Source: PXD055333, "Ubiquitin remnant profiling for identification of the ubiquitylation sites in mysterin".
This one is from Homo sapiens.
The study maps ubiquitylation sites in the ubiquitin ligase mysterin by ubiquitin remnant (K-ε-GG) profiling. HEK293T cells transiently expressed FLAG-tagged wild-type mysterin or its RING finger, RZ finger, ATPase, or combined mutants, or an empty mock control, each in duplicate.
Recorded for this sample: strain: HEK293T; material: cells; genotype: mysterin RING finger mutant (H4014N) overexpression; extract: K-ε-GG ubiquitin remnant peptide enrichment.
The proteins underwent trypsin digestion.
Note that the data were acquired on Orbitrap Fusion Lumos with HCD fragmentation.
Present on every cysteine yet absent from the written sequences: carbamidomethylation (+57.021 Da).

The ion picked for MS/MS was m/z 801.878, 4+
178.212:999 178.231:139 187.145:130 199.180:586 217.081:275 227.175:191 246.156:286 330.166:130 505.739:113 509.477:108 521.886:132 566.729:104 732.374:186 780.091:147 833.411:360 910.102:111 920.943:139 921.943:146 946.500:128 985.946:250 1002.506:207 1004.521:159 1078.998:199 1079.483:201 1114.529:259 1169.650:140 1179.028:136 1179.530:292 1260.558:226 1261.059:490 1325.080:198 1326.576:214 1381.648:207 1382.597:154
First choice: LLSELEYEAWMEEFKNDMLTEK(+114.04)DAR
Posterior probability: 99%
Theoretical neutral mass: 3203.4791 Da; Matched intensity: 57%; Bond coverage: 12 of 24; Protein match: Metalloendopeptidase OMA1, mitochondrial (OMA1, Q96E52); Location: 235-259; Organism: Homo sapiens; Stretches of unproven order: S3-E4, M11-M18, E21-D23, A24-R25
Fragment assignments:
178.212 999 n/a
178.231 139 n/a
187.145 130 n/a
199.180 586 a2
217.081 275 int(SE)
227.175 191 b2
246.156 286 y2
330.166 130 int(LSE)
505.739 113 n/a
509.477 108 n/a
521.886 132 n/a
566.729 104 n/a
732.374 186 y5
780.091 147 n/a
833.411 360 y6
910.102 111 n/a
920.943 139 n/a
921.943 146 n/a
946.500 128 y7
985.946 250 y15++
1002.506 207 n/a
1004.521 159 n/a
1078.998 199 y16++
1079.483 201 n/a
1114.529 259 y17++
1169.650 140 n/a
1179.028 136 y18++
1179.530 292 y18++ isotope
1260.558 226 y19++
1261.059 490 y19++ isotope
1325.080 198 y20++
1326.576 214 n/a
1381.648 207 y21++
1382.597 154 n/a